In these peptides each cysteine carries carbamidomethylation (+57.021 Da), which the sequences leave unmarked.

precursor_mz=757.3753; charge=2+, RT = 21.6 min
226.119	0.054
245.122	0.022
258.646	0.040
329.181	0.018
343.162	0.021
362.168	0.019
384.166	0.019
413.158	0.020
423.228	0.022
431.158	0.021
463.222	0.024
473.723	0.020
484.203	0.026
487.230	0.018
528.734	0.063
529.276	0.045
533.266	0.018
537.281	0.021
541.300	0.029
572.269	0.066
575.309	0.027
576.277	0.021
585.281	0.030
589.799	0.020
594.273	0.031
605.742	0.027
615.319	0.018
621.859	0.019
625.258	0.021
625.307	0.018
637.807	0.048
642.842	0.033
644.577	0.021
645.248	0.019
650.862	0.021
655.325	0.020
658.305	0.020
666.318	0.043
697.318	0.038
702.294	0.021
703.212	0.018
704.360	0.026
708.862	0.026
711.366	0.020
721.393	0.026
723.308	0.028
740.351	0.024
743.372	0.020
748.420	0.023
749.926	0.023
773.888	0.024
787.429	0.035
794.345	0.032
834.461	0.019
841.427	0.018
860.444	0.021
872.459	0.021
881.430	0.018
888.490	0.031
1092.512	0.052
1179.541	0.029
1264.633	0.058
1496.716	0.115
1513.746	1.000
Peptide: PQEEAAALEEWLK (fair, 75%); alternatively other (speculative, 25%)
Neutral mass: 1512.736 Da
Fragment annotation:
226.119	0.054 "b2"
245.122	0.022 "?"
258.646	0.040 "?"
329.181	0.018 "?"
343.162	0.021 "?"
362.168	0.019 "?"
384.166	0.019 "?"
413.158	0.020 "?"
423.228	0.022 "?"
431.158	0.021 "?"
463.222	0.024 "?"
473.723	0.020 "?"
484.203	0.026 "b4"
487.230	0.018 "?"
528.734	0.063 "?"
529.276	0.045 "?"
533.266	0.018 "?"
537.281	0.021 "?"
541.300	0.029 "?"
572.269	0.066 "?"
575.309	0.027 "y4"
576.277	0.021 "?"
585.281	0.030 "?"
589.799	0.020 "?"
594.273	0.031 "?"
605.742	0.027 "?"
615.319	0.018 "?"
621.859	0.019 "?"
625.258	0.021 "?"
625.307	0.018 "?"
637.807	0.048 "?"
642.842	0.033 "?"
644.577	0.021 "?"
645.248	0.019 "?"
650.862	0.021 "?"
655.325	0.020 "?"
658.305	0.020 "?"
666.318	0.043 "?"
697.318	0.038 "b7"
702.294	0.021 "?"
703.212	0.018 "?"
704.360	0.026 "y5"
708.862	0.026 "y12++"
711.366	0.020 "?"
721.393	0.026 "?"
723.308	0.028 "?"
740.351	0.024 "?"
743.372	0.020 "?"
748.420	0.023 "?"
749.926	0.023 "?"
773.888	0.024 "?"
787.429	0.035 "?"
794.345	0.032 "?"
834.461	0.019 "?"
841.427	0.018 "?"
860.444	0.021 "?"
872.459	0.021 "?"
881.430	0.018 "?"
888.490	0.031 "y7"
1092.512	0.052 "?"
1179.541	0.029 "?"
1264.633	0.058 "?"
1496.716	0.115 "?"
1513.746	1.000 "precursor"

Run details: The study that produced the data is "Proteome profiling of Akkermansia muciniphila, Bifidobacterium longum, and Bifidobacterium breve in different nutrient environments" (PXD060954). The sample was sourced from Akkermansia muciniphila ATCC BAA-835. Sample details: strain: ATCC BAA-835; treatment: monoculture; medium: BHI base medium; material: cell pellet; time: 24 h. The protease here was trypsin. The peptides were measured on timsTOF Pro.